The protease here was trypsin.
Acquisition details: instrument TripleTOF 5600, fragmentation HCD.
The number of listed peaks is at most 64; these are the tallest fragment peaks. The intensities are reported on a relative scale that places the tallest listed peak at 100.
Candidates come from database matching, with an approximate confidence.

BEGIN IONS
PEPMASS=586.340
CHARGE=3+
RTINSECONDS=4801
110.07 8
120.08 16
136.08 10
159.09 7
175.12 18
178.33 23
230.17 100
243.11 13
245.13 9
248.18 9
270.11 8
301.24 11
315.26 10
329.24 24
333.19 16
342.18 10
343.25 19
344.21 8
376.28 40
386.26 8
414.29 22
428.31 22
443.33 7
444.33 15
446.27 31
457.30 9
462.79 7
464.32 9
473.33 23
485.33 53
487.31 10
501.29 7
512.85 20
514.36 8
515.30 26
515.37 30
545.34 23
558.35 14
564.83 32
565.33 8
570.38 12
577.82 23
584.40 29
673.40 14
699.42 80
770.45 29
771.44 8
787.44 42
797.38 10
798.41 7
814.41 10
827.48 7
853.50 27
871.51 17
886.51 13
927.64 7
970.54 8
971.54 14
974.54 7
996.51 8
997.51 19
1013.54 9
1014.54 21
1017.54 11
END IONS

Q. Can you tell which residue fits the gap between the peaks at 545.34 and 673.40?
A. The interval measures 128.06 and matches glutamine (Q), residue mass 128.06.

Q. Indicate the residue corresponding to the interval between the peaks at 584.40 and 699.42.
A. A residue mass of 115.03, that of aspartate (D), matches the observed gap of 115.02.

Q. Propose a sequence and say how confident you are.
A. (+229.16)-LAAVDATVNQVLASR (90%)

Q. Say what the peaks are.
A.
tag ion	230.17
b5	699.42
b3	485.33
y7	787.44
y4	446.27
b4	584.40
b7-H2O	853.50
y5	545.34
b2	414.29
b1	343.25
y1	175.12
b7	871.51
y3	333.19
y6	673.40
y8	886.51
internal-VNQ	342.18
a1	315.26
y2-NH3	245.13
y9-NH3	970.54

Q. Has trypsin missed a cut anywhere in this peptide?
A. Zero.

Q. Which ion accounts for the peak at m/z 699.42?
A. m/z 699.42 represents b5, namely the first 5 residues (LAAVD), charge 1+.